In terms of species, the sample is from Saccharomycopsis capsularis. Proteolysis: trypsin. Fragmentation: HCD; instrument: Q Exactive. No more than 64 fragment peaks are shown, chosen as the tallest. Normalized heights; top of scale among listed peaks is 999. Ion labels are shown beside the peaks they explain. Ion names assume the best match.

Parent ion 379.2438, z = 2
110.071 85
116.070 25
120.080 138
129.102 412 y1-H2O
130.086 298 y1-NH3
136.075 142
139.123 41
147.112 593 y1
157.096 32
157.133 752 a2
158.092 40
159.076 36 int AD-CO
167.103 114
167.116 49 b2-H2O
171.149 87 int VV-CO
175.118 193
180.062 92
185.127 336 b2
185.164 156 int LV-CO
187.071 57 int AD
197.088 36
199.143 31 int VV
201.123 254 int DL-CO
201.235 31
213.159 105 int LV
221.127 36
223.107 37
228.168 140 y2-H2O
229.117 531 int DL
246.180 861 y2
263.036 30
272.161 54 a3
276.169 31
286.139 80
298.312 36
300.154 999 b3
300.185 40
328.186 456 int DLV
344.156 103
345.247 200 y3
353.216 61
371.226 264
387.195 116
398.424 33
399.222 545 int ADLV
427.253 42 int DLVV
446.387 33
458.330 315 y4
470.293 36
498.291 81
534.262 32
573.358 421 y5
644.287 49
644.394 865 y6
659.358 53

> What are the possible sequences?
IADLVVK
Reliability: confident, 99%